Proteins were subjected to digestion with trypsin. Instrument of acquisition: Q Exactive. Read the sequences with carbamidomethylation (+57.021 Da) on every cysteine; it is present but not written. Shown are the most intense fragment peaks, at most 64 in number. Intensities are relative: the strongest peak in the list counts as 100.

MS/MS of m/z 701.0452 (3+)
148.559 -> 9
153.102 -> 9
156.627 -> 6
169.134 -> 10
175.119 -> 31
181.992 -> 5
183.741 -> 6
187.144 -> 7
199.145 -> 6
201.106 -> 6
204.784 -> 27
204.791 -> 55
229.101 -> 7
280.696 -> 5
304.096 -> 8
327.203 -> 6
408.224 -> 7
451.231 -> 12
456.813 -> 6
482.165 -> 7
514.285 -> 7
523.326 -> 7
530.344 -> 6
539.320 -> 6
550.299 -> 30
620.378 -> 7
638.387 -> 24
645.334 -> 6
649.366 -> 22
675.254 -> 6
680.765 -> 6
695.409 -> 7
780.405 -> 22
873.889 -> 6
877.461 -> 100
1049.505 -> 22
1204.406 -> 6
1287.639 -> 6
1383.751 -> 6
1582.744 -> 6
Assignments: {"175.12": "y1", "187.14": "a2", "199.15": "internal-VV", "201.11": "internal-PM-CO", "229.10": "internal-PM", "304.10": "internal-MGD", "451.23": "y3", "539.32": "b6", "550.30": "y4", "620.38": "b7-H2O", "638.39": "b7", "649.37": "y5", "780.41": "y6", "877.46": "y7", "1049.51": "y9"}
ID: LTGPVAVVALMGDPMVVFER - 90%
Mods: none
Calculated monoisotopic mass: 2100.1112 Da
Error: +1.2 ppm
Share of listed intensity explained: 57%
Precursor neutral mass: 2100.114 Da
Residues whose order the peaks leave open: L1-A6, V8-M11, G12-D13, F18-E19